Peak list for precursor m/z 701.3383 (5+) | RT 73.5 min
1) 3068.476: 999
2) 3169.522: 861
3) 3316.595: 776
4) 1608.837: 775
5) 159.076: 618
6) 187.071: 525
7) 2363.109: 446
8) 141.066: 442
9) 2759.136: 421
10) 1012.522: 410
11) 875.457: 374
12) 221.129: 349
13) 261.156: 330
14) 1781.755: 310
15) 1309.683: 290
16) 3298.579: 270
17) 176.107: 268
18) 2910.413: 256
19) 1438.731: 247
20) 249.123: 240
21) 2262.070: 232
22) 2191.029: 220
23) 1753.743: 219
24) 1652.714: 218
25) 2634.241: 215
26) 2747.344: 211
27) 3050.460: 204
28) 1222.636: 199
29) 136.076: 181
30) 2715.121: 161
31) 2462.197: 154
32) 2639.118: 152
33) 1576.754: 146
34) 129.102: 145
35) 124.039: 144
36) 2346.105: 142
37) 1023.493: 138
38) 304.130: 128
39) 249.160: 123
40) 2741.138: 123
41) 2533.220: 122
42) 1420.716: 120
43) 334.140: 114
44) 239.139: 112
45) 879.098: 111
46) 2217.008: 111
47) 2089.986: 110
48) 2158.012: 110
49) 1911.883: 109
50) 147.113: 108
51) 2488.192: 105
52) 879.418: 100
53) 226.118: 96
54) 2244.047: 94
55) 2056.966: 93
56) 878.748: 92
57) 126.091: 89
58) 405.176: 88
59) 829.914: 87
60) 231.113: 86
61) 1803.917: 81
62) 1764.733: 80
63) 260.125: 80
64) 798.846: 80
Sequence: GEFTGTY[Phospho]ITAVTATSNEIKESPLHGTQNTINK
Reliability: speculative
Other candidates: GEFTGTYITAVTATS[Phospho]NEIKESPLHGTQNTINK [speculative]; GEFTGT[Phospho]YITAVTATSNEIKESPLHGTQNTINK [speculative]; GEFTGTYIT[Phospho]AVTATSNEIKESPLHGTQNTINK [speculative]
Peak assignments (first sequence):
1) 3068.476: 999 "y(28)"
2) 3169.522: 861 "y(29)"
3) 3316.595: 776 "y(30)"
4) 1608.837: 775 "?"
5) 159.076: 618 "a(2)"
6) 187.071: 525 "b(2)"
7) 2363.109: 446 "?"
8) 141.066: 442 "?"
9) 2759.136: 421 "?"
10) 1012.522: 410 "y(9)"
11) 875.457: 374 "y(8)"
12) 221.129: 349 "int. FT-CO"
13) 261.156: 330 "y(2)"
14) 1781.755: 310 "?"
15) 1309.683: 290 "y(12)"
16) 3298.579: 270 "y(30)-H2O"
17) 176.107: 268 "?"
18) 2910.413: 256 "y(26)"
19) 1438.731: 247 "y(13)"
20) 249.123: 240 "int. FT"
21) 2262.070: 232 "?"
22) 2191.029: 220 "?"
23) 1753.743: 219 "?"
24) 1652.714: 218 "?"
25) 2634.241: 215 "?"
26) 2747.344: 211 "?"
27) 3050.460: 204 "y(28)-H2O"
28) 1222.636: 199 "y(11)"
29) 136.076: 181 "immonium Y"
30) 2715.121: 161 "?"
31) 2462.197: 154 "?"
32) 2639.118: 152 "?"
33) 1576.754: 146 "y(29)-NH3^2"
34) 129.102: 145 "y(1)-H2O"
35) 124.039: 144 "?"
36) 2346.105: 142 "?"
37) 1023.493: 138 "y(28)^3"
38) 304.130: 128 "?"
39) 249.160: 123 "?"
40) 2741.138: 123 "?"
41) 2533.220: 122 "?"
42) 1420.716: 120 "y(13)-H2O"
43) 334.140: 114 "b(3)"
44) 239.139: 112 "?"
45) 879.098: 111 "?"
46) 2217.008: 111 "?"
47) 2089.986: 110 "?"
48) 2158.012: 110 "?"
49) 1911.883: 109 "?"
50) 147.113: 108 "y(1)"
51) 2488.192: 105 "?"
52) 879.418: 100 "?"
53) 226.118: 96 "?"
54) 2244.047: 94 "?"
55) 2056.966: 93 "?"
56) 878.748: 92 "?"
57) 126.091: 89 "?"
58) 405.176: 88 "?"
59) 829.914: 87 "?"
60) 231.113: 86 "int. FT-H2O"
61) 1803.917: 81 "?"
62) 1764.733: 80 "?"
63) 260.125: 80 "int. TGT"
64) 798.846: 80 "?"

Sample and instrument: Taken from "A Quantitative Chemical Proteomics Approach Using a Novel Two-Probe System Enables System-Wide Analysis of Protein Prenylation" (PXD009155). Species in the dataset: Homo sapiens and Mus musculus. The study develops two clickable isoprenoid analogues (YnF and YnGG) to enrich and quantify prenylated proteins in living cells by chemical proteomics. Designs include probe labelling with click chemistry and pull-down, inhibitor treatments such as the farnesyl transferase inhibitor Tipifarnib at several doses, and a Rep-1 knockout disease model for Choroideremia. The proteins were cleaved with trypsin. MS instrument: Q Exactive.